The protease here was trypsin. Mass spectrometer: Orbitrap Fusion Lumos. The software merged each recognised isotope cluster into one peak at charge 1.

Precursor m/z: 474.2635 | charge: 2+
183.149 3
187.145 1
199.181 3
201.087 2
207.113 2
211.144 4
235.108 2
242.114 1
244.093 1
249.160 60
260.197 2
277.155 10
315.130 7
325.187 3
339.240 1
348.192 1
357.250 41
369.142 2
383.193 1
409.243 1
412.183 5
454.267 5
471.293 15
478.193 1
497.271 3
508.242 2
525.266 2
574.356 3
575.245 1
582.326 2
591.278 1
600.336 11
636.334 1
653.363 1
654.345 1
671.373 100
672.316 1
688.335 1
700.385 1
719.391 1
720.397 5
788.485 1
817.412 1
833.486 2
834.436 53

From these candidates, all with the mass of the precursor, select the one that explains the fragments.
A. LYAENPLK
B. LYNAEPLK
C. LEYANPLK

A fits best. Count the b and y ions that match: 10 for A, 7 for B and 6 for C.

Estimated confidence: high
Assignments: 260.197 -> y2+, 357.250 -> y3+, 471.293 -> y4+, 600.336 -> y5+, 671.373 -> y6+, 834.436 -> y7+, 277.155 -> b2+, 348.192 -> b3+, 591.278 -> b5+, 688.335 -> b6+, 339.240 -> y3-H2O+, 454.267 -> y4-NH3+, 582.326 -> y5-H2O+, 653.363 -> y6-H2O+, 654.345 -> y6-NH3+, 817.412 -> y7-NH3+, 249.160 -> a2+, 183.149 -> int. PL-CO, 201.087 -> int. AE, 207.113 -> int. YA-CO, 211.144 -> int. PL, 235.108 -> int. YA, 244.093 -> int. EN, 315.130 -> int. AEN, 325.187 -> int. NPL, 412.183 -> int. AENP, 478.193 -> int. YAEN